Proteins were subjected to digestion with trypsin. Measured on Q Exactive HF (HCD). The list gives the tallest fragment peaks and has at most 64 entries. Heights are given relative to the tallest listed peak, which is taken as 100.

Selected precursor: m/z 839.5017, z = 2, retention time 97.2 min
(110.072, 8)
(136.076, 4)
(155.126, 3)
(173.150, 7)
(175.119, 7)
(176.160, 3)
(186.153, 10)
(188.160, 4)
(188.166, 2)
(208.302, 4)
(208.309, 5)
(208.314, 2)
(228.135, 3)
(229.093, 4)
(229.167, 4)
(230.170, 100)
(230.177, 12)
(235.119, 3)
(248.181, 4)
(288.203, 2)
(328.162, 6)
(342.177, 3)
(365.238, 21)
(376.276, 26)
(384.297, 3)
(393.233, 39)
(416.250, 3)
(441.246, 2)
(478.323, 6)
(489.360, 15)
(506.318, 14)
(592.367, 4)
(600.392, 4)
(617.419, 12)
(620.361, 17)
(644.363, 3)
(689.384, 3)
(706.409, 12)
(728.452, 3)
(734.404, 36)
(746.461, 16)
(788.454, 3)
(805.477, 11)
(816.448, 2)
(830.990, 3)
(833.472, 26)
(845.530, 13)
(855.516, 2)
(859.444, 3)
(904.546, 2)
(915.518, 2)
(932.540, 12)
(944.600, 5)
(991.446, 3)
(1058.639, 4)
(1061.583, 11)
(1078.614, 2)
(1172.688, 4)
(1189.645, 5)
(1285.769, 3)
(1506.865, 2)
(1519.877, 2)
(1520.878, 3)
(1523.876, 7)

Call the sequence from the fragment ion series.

For the precursor at m/z 839.5017 in charge state 2+, the neutral mass is 1676.989 Da.

From a start of water plus a proton (19.018), the y ions read from the C-terminal end:
y1 376.276: +357.258 = K(+229.16)
y2 489.360: +113.084 = L/I
y3 617.419: +128.059 = Q
y4 746.461: +129.042 = E
y5 845.530: +99.069 = V
y6 944.600: +99.070 = V
y7 1058.639: +114.039 = N
y8 1172.688: +114.049 = N
y9 1285.769: +113.081 = L/I
Gap between the last y ion and the whole peptide (MH+): 392.23 = Y with the terminal +229.16

b ladder, read from the N-terminal end, beginning with a proton (1.007):
b1 393.233: +392.226 = Y with the terminal +229.16
b2 506.318: +113.085 = L/I
b3 620.361: +114.043 = N
b4 734.404: +114.043 = N
b5 833.472: +99.068 = V
b6 932.540: +99.068 = V
b7 1061.583: +129.043 = E
b8 1189.645: +128.062 = Q
Gap from the last b ion to MH+ - H2O: 470.34 = a gap (could be K(+229.16) + L/I, in either order)

The peptide in the match is (tmt)-YLNNVVEQLK(tmt), at 1676.987 Da by calculation. These steps cannot tell L from I.

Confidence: 0.99
Explained peaks: 136.08 imm Y | 228.14 internal-LN | 229.09 internal-NN | 230.17 intact tag | 328.16 internal-NNV | 342.18 internal-LNN | 365.24 a1 | 376.28 y1 | 393.23 b1 | 441.25 internal-LNNV | 478.32 a2 | 489.36 y2 | 506.32 b2 | 592.37 a3 | 600.39 y3-NH3 | 617.42 y3 | 620.36 b3 | 706.41 a4 | 728.45 y4-H2O | 734.40 b4 | 746.46 y4 | 805.48 a5 | 816.45 b5-NH3 | 830.99 p-NH3^2+ | 833.47 b5 | 845.53 y5 | 904.55 a6 | 915.52 b6-NH3 | 932.54 b6 | 944.60 y6 | 1058.64 y7 | 1061.58 b7 | 1172.69 y8 | 1189.65 b8 | 1285.77 y9